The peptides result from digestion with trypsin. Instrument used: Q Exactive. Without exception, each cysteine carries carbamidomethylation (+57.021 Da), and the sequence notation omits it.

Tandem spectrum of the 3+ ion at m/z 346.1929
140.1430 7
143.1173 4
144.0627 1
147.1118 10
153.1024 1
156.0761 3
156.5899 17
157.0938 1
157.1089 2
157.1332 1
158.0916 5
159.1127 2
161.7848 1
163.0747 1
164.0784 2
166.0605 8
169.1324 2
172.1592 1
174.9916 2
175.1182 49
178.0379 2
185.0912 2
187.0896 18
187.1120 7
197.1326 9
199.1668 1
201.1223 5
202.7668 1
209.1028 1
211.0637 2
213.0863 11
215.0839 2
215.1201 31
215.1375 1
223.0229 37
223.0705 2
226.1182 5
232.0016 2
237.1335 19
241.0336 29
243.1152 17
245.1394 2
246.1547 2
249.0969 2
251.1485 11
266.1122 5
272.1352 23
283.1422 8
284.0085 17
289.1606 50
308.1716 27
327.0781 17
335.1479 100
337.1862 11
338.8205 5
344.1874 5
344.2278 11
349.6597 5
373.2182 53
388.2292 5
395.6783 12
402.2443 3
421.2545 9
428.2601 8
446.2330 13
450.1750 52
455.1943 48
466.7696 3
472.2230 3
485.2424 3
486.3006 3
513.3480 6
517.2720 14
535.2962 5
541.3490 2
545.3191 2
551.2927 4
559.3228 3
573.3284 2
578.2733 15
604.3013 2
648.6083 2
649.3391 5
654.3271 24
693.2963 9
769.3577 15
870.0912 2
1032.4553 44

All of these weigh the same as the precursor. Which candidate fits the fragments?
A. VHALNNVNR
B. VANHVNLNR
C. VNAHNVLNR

Option: A; peptide: VHALNNVNR.

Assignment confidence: 99%
Peak labels: 175.1182: y1 | 289.1606: y2 | 388.2292: y3 | 237.1335: b2 | 308.1716: b3 | 421.2545: b4 | 535.2962: b5 | 649.3391: b6 | 157.1089: y1-18 | 158.0916: y1-17 | 272.1352: y2-17 | 485.2424: y4-17